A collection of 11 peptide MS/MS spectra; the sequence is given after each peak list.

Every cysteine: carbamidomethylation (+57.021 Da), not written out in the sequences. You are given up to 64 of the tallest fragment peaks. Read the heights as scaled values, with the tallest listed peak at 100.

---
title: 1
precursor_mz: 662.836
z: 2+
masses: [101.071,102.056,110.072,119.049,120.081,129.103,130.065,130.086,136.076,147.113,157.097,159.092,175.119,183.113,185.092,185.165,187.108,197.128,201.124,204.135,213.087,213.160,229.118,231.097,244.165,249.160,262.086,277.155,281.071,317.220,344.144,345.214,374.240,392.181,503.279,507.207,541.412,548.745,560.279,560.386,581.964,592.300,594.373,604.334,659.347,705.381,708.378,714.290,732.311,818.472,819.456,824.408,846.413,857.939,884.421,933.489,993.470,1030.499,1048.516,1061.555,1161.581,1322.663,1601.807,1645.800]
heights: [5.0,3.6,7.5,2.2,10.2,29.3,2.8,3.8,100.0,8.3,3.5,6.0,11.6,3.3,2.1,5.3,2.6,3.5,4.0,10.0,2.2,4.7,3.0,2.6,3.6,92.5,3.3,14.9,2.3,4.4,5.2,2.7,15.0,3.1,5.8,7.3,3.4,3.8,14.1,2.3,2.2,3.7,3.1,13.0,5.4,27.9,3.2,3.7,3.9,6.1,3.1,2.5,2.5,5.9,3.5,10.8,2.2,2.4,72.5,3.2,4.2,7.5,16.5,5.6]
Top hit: YIDDITTEGLGK
Conf.: confident
Mods: none
Annotated peaks:
  147.113 y1
  204.135 y2
  317.220 y3
  374.240 y4
  503.279 y5
  604.334 y6
  705.381 y7
  818.472 y8
  933.489 y9
  1048.516 y10
  1161.581 y11
  277.155 b2
  392.181 b3
  507.207 b4
  129.103 y1-H2O
  130.086 y1-NH3
  187.108 y2-NH3
  1030.499 y10-H2O
  249.160 a2
  201.124 internal-ID-CO
  213.087 internal-TE-H2O
  229.118 internal-ID
  231.097 internal-TE
  344.144 internal-IDD
  102.056 Imm-E
  136.076 Imm-Y

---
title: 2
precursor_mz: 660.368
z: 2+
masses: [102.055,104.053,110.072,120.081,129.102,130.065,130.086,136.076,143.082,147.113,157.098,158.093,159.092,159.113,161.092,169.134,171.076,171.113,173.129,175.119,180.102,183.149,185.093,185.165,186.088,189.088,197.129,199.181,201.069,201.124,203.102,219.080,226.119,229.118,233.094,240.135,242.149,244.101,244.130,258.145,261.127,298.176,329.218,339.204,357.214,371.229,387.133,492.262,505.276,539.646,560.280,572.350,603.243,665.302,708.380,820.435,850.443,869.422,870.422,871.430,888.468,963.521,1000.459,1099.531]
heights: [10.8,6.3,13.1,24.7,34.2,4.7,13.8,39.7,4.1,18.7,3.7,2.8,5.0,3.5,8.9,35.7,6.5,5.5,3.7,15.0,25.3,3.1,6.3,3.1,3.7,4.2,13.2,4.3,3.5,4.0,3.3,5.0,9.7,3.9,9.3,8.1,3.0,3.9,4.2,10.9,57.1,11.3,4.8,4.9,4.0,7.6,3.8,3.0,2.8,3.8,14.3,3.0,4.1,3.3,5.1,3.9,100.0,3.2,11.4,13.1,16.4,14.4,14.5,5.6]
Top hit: VGSILPTFTQTR
Conf.: confident
Mods: none
Annotated peaks:
  175.119 y1
  505.276 y4
  850.443 y7
  963.521 y8
  157.098 b2
  244.130 b3
  357.214 b4
  158.093 y1-NH3
  226.119 b3-H2O
  339.204 b4-H2O
  129.102 a2
  329.218 a4
  240.135 internal-GSI-H2O
  258.145 internal-GSI
  371.229 internal-GSIL
  120.081 Imm-F

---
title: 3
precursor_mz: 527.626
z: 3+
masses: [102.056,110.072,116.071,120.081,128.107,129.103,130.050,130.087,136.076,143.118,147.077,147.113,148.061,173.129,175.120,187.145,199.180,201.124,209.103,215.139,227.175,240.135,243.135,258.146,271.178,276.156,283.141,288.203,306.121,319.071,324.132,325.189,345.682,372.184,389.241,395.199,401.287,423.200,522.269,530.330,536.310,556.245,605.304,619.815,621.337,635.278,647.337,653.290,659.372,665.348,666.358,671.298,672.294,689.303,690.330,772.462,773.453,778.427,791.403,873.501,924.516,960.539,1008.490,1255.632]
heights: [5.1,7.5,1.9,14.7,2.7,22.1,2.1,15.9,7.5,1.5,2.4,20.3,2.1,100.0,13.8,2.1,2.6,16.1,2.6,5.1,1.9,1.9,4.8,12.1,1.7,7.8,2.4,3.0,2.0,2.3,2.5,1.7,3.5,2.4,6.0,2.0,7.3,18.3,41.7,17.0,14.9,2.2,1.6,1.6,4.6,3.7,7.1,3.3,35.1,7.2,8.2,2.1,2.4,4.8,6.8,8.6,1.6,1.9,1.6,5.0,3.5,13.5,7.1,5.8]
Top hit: HADVVVSTLEELLR
Conf.: confident
Mods: none
Annotated peaks:
  175.120 y1
  288.203 y2
  401.287 y3
  530.330 y4
  659.372 y5
  772.462 y6
  873.501 y7
  960.539 y8
  209.103 b2
  324.132 b3
  423.200 b4
  522.269 b5
  621.337 b6
  647.337 b12++
  271.178 y2-NH3
  306.121 b3-H2O
  345.682 b7-H2O++
  791.403 b8-H2O
  102.056 Imm-E
  110.072 Imm-H

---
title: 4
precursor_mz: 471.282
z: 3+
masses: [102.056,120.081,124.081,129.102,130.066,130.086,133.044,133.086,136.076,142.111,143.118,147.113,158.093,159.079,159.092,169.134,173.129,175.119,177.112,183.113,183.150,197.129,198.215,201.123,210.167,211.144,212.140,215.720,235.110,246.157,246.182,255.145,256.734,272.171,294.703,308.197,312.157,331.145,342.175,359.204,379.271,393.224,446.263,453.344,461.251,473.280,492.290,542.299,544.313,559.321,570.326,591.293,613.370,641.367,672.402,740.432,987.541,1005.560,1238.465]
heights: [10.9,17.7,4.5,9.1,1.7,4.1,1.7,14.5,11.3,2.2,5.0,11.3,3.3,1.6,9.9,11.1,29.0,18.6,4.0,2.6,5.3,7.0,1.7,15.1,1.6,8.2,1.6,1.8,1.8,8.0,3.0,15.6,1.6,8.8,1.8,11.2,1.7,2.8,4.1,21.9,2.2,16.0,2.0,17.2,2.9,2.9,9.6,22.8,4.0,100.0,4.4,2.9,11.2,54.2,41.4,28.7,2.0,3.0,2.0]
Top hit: VPPIYAVLSLSPR
Conf.: confident
Mods: none
Annotated peaks:
  175.119 y1
  272.171 y2
  359.204 y3
  559.321 y5
  672.402 y6
  1005.560 y9
  197.129 b2
  570.326 b5
  641.367 b6
  740.432 b7
  158.093 y1-NH3
  255.145 y2-NH3
  342.175 y3-NH3
  542.299 y5-NH3
  169.134 a2
  613.370 a6
  173.129 internal-LS-CO
  183.113 internal-LS-H2O
  183.150 internal-PI-CO
  201.123 internal-LS
  211.144 internal-PI
  308.197 internal-PPI
  544.313 internal-PIYAV
  136.076 Imm-Y

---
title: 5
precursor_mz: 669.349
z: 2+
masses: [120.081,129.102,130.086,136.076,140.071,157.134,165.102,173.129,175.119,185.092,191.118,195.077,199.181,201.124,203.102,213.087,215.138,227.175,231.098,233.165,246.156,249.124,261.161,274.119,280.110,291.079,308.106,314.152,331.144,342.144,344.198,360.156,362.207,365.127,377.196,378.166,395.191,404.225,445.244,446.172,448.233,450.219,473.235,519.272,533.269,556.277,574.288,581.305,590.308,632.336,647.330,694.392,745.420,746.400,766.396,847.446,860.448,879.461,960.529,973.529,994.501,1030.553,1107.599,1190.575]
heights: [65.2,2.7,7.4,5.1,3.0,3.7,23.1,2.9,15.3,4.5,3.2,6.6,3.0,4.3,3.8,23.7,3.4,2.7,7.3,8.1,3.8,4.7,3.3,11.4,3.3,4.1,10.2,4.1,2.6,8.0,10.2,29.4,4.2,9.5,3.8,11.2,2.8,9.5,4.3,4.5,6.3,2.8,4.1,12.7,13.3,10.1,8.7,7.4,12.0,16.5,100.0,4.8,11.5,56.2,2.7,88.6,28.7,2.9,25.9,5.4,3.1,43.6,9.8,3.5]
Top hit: ETFLTVGAAAMAR
Conf.: confident
Mods: none
Annotated peaks:
  175.119 y1
  246.156 y2
  377.196 y3
  448.233 y4
  519.272 y5
  590.308 y6
  647.330 y7
  746.400 y8
  847.446 y9
  960.529 y10
  1107.599 y11
  231.098 b2
  378.166 b3
  213.087 b2-H2O
  360.156 b3-H2O
  473.235 b4-H2O
  574.288 b5-H2O
  203.102 a2
  173.129 internal-TV-CO
  201.124 internal-TV
  215.138 internal-LT
  233.165 internal-FL-CO
  249.124 internal-TF
  261.161 internal-FL
  344.198 internal-TFL-H2O
  362.207 internal-TFL
  120.081 Imm-F

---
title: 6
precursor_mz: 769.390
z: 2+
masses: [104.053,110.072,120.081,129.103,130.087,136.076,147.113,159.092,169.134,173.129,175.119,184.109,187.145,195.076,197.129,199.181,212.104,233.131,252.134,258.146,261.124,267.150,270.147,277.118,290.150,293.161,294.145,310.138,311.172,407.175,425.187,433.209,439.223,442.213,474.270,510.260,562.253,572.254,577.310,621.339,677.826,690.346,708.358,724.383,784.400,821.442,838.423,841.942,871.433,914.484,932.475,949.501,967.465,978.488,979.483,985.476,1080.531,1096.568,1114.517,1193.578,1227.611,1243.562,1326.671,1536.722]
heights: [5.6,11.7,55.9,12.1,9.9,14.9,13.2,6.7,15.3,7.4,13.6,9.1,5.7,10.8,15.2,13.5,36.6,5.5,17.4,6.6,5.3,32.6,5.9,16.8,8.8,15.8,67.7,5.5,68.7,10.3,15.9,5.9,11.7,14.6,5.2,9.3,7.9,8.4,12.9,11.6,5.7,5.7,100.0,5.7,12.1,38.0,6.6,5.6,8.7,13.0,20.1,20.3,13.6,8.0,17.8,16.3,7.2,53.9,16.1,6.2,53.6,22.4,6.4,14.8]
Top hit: NPVMFQLPTAYEK
Conf.: confident
Mods: none
Annotated peaks:
  147.113 y1
  439.223 y3
  510.260 y4
  708.358 y6
  821.442 y7
  949.501 y8
  1096.568 y9
  1227.611 y10
  1326.671 y11
  212.104 b2
  311.172 b3
  442.213 b4
  129.103 y1-H2O
  130.087 y1-NH3
  258.146 y2-H2O
  690.346 y6-H2O
  932.475 y8-NH3
  195.076 b2-NH3
  293.161 b3-H2O
  294.145 b3-NH3
  425.187 b4-NH3
  572.254 b5-NH3
  184.109 a2
  169.134 internal-PV-CO
  197.129 internal-PV
  252.134 internal-PTA-H2O
  270.147 internal-PTA
  407.175 internal-MFQ
  433.209 internal-PTAY
  562.253 internal-PTAYE
  104.053 Imm-M
  120.081 Imm-F
  136.076 Imm-Y

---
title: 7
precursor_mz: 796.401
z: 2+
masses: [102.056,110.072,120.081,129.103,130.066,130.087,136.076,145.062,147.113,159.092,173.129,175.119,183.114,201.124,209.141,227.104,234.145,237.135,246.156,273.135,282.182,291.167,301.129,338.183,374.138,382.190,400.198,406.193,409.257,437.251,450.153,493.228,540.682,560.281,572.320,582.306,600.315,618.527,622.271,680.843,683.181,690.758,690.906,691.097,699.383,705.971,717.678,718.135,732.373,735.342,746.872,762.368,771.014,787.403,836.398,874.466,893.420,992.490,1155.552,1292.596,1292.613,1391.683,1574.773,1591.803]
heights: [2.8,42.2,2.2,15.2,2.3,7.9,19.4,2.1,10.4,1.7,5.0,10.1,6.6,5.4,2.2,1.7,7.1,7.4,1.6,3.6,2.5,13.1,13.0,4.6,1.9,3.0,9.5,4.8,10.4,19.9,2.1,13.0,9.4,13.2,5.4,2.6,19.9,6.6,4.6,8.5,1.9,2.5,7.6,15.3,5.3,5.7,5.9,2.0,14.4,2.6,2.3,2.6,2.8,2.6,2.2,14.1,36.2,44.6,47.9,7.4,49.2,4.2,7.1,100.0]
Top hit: VTVHYVGTLESDGSK
Conf.: confident
Mods: none
Annotated peaks:
  147.113 y1
  234.145 y2
  291.167 y3
  406.193 y4
  493.228 y5
  622.271 y6
  836.398 y8
  893.420 y9
  992.490 y10
  1155.552 y11
  1292.613 y12
  1391.683 y13
  746.872 y14++
  201.124 b2
  437.251 b4
  600.315 b5
  699.383 b6
  129.103 y1-H2O
  130.087 y1-NH3
  183.114 b2-H2O
  282.182 b3-H2O
  582.306 b5-H2O
  173.129 a2
  409.257 a4
  572.320 a5
  787.403 prec-H2O++
  1591.803 prec
  145.062 internal-GS
  209.141 internal-VH-CO
  237.135 internal-VH
  273.135 internal-HY-CO
  301.129 internal-HY
  338.183 internal-TVH
  400.198 internal-VHY
  102.056 Imm-E
  110.072 Imm-H
  136.076 Imm-Y

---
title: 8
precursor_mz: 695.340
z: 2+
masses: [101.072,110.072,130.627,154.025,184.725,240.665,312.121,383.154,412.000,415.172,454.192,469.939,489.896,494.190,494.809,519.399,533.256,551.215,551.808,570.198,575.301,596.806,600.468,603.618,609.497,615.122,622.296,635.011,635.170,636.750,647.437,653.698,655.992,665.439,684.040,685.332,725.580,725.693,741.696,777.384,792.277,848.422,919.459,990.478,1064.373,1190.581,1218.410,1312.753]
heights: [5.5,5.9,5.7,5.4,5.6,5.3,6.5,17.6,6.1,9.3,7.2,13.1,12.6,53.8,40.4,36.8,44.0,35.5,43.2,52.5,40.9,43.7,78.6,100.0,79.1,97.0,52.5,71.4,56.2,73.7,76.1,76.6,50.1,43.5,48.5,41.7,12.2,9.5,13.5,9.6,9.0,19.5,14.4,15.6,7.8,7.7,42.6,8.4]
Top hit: QAEAAAASQTANTR
Conf.: probable
Mods: none
Annotated peaks:
  777.384 y7
  848.422 y8
  919.459 y9
  1190.581 y12
  312.121 b3-NH3
  383.154 b4-NH3
  454.192 b5-NH3
  101.072 a1

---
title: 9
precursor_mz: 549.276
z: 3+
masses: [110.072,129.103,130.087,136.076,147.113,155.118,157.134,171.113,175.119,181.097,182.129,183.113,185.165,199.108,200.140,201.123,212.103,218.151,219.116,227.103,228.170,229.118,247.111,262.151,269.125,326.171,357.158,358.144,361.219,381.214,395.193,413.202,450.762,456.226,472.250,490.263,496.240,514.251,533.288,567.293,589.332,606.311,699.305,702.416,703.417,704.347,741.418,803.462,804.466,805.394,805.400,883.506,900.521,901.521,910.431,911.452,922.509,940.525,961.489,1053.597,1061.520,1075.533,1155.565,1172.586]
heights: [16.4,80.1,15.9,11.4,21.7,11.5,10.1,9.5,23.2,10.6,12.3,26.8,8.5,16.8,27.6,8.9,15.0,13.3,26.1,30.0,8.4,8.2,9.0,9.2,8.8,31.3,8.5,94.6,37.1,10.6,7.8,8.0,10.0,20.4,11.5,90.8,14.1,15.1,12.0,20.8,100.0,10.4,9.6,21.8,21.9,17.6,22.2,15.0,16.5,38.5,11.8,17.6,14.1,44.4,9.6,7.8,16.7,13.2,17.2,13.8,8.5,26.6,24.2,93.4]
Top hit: QVM(ox)VPNGVTHWYAK
Conf.: confident
Mods: oxidation on M3
Annotated peaks:
  147.113 y1
  218.151 y2
  381.214 y3
  567.293 y4
  704.347 y5
  805.400 y6
  961.489 y8
  1075.533 y9
  1172.586 y10
  129.103 y1-H2O
  130.087 y1-NH3
  201.123 y2-NH3
  1155.565 y10-NH3
  357.158 b3-H2O
  358.144 b3-NH3
  456.226 b4-H2O
  1061.520 b10-H2O
  200.140 a2
  269.125 internal-PNG
  110.072 Imm-H
  136.076 Imm-Y

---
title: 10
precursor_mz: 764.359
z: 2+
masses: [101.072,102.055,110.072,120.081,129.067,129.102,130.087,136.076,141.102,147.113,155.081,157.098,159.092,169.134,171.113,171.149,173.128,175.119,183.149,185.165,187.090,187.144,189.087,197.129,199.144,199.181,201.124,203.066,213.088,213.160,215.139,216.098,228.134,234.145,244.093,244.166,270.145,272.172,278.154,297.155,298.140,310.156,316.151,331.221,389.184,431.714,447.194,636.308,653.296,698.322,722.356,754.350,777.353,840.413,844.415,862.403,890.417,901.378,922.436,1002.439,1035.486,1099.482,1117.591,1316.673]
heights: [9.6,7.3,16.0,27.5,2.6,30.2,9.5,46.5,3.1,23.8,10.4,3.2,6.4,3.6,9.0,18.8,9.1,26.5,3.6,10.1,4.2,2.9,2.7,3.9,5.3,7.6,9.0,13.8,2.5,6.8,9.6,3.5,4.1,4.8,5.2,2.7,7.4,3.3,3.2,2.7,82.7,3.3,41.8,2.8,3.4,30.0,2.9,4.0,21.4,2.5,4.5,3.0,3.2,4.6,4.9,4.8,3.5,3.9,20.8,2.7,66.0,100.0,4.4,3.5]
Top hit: DSLIPTM(ox)TPDYMK
Conf.: confident
Mods: oxidation on M7
Annotated peaks:
  147.113 y1
  278.154 y2
  653.296 y5
  754.350 y6
  901.378 y7
  1002.439 y8
  1099.482 y9
  203.066 b2
  316.151 b3
  129.102 y1-H2O
  130.087 y1-NH3
  1035.486 y9-CH4SO
  698.322 y12-NH3++
  298.140 b3-H2O
  173.128 internal-SL-CO
  201.124 internal-SL
  213.088 internal-PD
  447.194 internal-PTM(ox)T
  136.076 Imm-Y

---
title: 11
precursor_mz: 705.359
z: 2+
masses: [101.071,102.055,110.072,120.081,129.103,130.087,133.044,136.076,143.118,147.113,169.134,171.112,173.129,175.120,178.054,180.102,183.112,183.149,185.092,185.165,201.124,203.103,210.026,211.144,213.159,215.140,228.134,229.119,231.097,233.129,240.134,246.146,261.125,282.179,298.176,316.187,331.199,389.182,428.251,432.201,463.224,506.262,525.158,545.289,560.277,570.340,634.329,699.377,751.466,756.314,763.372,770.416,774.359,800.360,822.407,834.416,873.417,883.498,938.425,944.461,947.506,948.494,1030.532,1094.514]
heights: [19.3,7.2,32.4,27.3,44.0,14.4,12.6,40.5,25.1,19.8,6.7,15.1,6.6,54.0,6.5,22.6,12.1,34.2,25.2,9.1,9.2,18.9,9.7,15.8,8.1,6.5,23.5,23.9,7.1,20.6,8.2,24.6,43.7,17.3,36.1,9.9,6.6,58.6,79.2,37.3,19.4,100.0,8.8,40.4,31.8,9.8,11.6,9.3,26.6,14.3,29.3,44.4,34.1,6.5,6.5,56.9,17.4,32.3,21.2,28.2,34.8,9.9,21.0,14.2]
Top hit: TTLM(ox)LAEQM(ox)IAR
Conf.: confident
Mods: oxidation on M4 and oxidation on M9
Annotated peaks:
  175.120 y1
  634.329 y5
  763.372 y6
  834.416 y7
  947.506 y8
  203.103 b2
  316.187 b3
  463.224 b4
  570.340 y5-CH4SO
  699.377 y6-CH4SO
  770.416 y7-CH4SO
  883.498 y8-CH4SO
  1030.532 y9-CH4SO
  185.092 b2-H2O
  298.176 b3-H2O
  101.071 Imm-Q
  102.055 Imm-E

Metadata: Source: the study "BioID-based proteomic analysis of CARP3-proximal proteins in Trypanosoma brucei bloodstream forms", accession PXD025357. Taxonomy: Trypanosoma brucei. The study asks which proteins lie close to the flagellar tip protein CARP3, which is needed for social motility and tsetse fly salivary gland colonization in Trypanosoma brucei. Protease for the digest: trypsin. Instrument of acquisition: Q Exactive. Note that fragments of known charge are reported as if singly charged.